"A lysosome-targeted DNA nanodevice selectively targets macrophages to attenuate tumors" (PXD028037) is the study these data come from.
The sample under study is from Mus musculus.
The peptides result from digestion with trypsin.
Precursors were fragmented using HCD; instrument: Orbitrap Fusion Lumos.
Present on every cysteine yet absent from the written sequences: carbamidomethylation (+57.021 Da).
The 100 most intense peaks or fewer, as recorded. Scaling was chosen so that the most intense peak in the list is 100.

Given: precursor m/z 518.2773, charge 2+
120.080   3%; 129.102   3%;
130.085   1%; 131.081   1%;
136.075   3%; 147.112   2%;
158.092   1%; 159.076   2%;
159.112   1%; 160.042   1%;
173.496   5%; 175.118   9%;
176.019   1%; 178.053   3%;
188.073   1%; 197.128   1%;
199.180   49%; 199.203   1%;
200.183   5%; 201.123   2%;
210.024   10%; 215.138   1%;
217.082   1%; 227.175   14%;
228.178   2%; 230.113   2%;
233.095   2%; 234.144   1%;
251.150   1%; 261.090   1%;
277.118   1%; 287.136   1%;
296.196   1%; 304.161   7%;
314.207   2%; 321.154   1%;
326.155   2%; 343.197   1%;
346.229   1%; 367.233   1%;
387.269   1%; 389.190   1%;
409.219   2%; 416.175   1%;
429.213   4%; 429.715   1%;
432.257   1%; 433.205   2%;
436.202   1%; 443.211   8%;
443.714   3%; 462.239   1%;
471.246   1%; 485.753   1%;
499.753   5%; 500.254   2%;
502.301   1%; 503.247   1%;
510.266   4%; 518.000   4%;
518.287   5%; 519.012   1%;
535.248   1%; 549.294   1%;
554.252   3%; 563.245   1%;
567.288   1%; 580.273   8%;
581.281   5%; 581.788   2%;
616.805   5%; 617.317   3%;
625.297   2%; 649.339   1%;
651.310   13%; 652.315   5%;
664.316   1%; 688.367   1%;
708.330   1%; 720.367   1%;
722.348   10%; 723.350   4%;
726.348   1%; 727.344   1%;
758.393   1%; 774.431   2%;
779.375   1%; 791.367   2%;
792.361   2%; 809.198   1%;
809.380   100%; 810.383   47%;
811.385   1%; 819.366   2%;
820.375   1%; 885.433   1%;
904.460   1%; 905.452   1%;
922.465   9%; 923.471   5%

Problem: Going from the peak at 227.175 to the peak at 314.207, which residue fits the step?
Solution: The spacing comes out at 87.032. That corresponds to serine (S), residue mass 87.032.

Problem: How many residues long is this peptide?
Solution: Residue count: 9.

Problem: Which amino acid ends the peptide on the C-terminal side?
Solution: Arginine (R).

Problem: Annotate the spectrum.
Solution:
120.080: imm. F
131.081: int SA-CO
158.092: y1-NH3
159.076: int SA
175.118: y1
199.180: a2
200.183: a2 M+1
201.123: int IS
227.175: b2
228.178: b2 M+1
230.113: int SAA
277.118: int FE
287.136: y2-NH3
296.196: b3-H2O
304.161: y2
314.207: b3
326.155: y5++
343.197: int ISAA
367.233: b4-H2O
416.175: y3-NH3
433.205: y3
563.245: y4-NH3
580.273: y4
581.281: y4 M+1
651.310: y5
652.315: y5 M+1
722.348: y6
723.350: y6 M+1
791.367: y7-H2O
792.361: y7-NH3
809.380: y7
810.383: y7 M+1
811.385: y7 M+2
904.460: y8-H2O
922.465: y8
923.471: y8 M+1

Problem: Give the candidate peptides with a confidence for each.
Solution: IISAAFEER - very strong

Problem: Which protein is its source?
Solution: Vacuolar protein sorting-associated protein 33A (Vps33a, Q9D2N9), residues 319 to 327.

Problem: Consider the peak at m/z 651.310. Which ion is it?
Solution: m/z: 651.310 | Ion: y5 | Description: the last 5 residues (AFEER), charge 1+

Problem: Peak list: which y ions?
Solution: y1, y2, y3, y4, y5, y6, y7 and y8.

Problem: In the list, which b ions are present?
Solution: b2 and b3.